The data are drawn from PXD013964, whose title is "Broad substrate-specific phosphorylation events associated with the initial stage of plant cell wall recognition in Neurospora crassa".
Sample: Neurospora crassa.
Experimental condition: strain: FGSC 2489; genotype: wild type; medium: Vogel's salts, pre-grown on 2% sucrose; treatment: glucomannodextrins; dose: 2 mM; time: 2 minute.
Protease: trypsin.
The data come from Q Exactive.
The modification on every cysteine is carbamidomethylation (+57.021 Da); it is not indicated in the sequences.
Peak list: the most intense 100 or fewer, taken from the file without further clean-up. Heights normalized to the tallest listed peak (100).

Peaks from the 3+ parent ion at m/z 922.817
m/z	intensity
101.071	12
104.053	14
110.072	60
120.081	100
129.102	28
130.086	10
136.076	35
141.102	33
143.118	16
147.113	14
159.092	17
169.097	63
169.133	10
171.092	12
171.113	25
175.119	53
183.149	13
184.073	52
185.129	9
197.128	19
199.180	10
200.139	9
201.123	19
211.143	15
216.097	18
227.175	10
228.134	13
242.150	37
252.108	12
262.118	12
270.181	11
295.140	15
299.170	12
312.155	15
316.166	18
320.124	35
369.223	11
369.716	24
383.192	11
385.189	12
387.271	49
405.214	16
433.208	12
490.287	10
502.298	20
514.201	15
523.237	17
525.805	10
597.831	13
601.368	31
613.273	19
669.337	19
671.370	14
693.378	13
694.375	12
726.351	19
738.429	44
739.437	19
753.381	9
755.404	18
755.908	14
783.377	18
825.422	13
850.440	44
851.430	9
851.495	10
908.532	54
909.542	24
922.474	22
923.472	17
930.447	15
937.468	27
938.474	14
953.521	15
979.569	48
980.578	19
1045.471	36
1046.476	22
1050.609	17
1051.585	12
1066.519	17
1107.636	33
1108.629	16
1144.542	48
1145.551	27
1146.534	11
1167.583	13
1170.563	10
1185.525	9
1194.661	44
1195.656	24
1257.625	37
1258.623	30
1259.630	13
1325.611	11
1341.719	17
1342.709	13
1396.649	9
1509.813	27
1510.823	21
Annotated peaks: 175.119 y1 +R, 387.271 y3 +LV, 502.298 y4 +D, 601.368 y5 +V, 738.429 y6 +H, 369.716 y6 2+, 908.532 y8 +GL, 979.569 y9 +A, 490.287 y9 2+, 1050.609 y10 +A, 525.805 y10 2+, 1107.636 y11 +G, 1194.661 y12 +S, 597.831 y12 2+, 1341.719 y13 +F, 671.370 y13 2+, 1509.813 y15 +PA, 755.404 y15 2+, 320.124 b3 +FGD, 433.208 b4 +I, 669.337 b6 +VH, 783.377 b7 +N, 930.447 b8 +F, 1045.471 b9 +D, 523.237 b9 2+, 1144.542 b10 +V, 1257.625 b11 +L, 383.192 b7-H2O 2+, 405.214 a4, 141.102 int. PA-CO, 143.118 int. GL-CO, 169.097 int. PA, 171.113 int. GL, 183.149 int. LP-CO, 211.143 int. LP, 216.097 int. SGA, 242.150 int. AGL, 252.108 int. HN, 262.118 int. NF, 316.166 int. PAF, 514.201 int. HNFD, 110.072 imm(H), 120.081 imm(F), 739.437 y6 isotope, 755.908 y15 2+ isotope, 909.542 y8 isotope, 980.578 y9 isotope, 1046.476 b9 isotope, 1145.551 b10 isotope, 1195.656 y12 isotope, 1258.623 b11 isotope, 1259.630 b11 2nd isotope, 1510.823 y15 isotope
Peptide: FGDIVHNFDVLPAFSGAAGLHVDLVR
How sure: firm
Modified residues: none; Source protein: 5-methyltetrahydropteroyltriglutamate--homocysteine S-methyltransferase (met-8, Q1K5P6); Protein positions: 248-273; Taxon: Neurospora crassa; Measured neutral mass: 2765.429 Da; Termini: one end was not made by the enzyme; Residues the ladder does not order: F1-D3, V5-H6, P12-A13, G19-L20, L24-V25